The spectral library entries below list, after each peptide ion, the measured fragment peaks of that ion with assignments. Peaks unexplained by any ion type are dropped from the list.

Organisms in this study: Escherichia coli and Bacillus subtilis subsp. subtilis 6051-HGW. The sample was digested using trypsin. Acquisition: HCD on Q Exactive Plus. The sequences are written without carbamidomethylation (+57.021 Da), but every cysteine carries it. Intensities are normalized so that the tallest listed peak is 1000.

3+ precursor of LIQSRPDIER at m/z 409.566
(70.066,21) P immonium
(84.045,12) E-H2O immonium
(86.097,1000) L/I immonium
(101.072,15) Q immonium
(102.056,12) E immonium
(175.119,99) y_1
(199.180,223) a_2
(315.170,11) y_5^2+
(417.245,43) y_3
(436.733,46) y_7^2+
(491.757,45) y_8-H2O^2+
(492.252,48) y_8-NH3^2+
(500.763,160) y_8^2+
Posterior probability: 99%

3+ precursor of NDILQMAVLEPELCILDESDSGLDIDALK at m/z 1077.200
(227.102,459) int EP
(230.076,284) b_2
(242.149,72) int LQ
(243.132,83) int LE
(246.127,194) int LC-CO
(260.195,264) y_2
(274.121,259) int LC
(331.232,384) y_3
(340.185,373) int LEP
(342.201,68) int DIL
(343.160,970) b_3
(387.204,90) int LCI
(413.236,74) int AVLE
(446.259,842) y_4
(456.245,256) b_4
(500.214,327) int PELC
(502.232,93) int CILD
(559.342,486) y_5
(584.303,230) b_5
(613.295,328) int PELCI
(674.371,625) y_6
(715.340,330) b_6
(726.381,223) int PELCIL
(769.357,249) b_7-NH3
(786.379,459) b_7
(844.475,581) y_8
(868.415,276) b_8-NH3
(885.448,615) b_8
(931.505,676) y_9
(998.534,330) b_9
(1046.538,531) y_10
(1052.006,464) y_19^2+
(1052.506,772) y_19^2+ 13C
(1110.551,95) b_10-NH3
(1127.568,517) b_10
(1133.563,758) y_11
(1262.608,362) y_12
(1359.618,69) y_13-H2O
(1360.603,73) y_13-NH3
(1377.630,1000) y_13
(1472.713,77) y_14-H2O
(1473.707,177) y_14-NH3
(1490.710,848) y_14
(1603.794,202) y_15
(1604.795,231) y_15 13C
(1763.827,212) y_16
Posterior probability: 99%